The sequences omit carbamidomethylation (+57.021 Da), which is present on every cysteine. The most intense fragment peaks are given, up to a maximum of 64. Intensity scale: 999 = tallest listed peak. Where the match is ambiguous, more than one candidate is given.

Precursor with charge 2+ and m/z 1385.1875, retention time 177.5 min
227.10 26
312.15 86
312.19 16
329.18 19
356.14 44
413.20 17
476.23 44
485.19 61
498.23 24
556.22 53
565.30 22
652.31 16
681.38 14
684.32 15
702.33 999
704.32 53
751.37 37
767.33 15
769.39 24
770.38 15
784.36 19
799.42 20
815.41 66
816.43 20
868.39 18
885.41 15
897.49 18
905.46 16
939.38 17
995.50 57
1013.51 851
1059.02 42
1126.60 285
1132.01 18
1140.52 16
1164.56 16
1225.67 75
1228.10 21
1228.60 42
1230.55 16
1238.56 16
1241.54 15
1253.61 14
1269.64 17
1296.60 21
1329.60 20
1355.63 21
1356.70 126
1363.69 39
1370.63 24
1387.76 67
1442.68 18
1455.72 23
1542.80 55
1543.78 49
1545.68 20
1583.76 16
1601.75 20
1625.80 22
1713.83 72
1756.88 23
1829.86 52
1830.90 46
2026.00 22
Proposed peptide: [+43.0058]-VATPVDWKDGDSVMVLPTIPEEEAK - medium, 70% or VATPVDWK[+43.0058]DGDSVMVLPTIPEEEAK - very low, 20%
Localization is not certain.
Fragment matches under the best match: 227.10 (internal-PE); 312.15 (internal-PVD); 312.19 (internal-LPT); 329.18 (y3-H2O); 356.14 (internal-PEE); 413.20 (internal-TPVD); 476.23 (y4); 485.19 (internal-PEEE); 498.23 (internal-PVDW); 556.22 (internal-PEEEA); 684.32 (y6-H2O); 702.33 (y6); 815.41 (y7); 995.50 (y9-H2O); 1013.51 (y9); 1126.60 (y10); 1225.67 (y11); 1228.10 (y22++); 1228.60 (y22++ isotope); 1269.64 (y23-H2O++); 1296.60 (b12-H2O); 1356.70 (y12); 1542.80 (y14); 1756.88 (b16); 1829.86 (y17)

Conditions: The sample under study is from Homo sapiens. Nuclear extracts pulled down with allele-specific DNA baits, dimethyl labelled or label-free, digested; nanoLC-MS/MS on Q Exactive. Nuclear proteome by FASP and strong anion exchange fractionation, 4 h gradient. Sample conditions: strain: LoVo. Protease: trypsin. The method of fragmentation was HCD.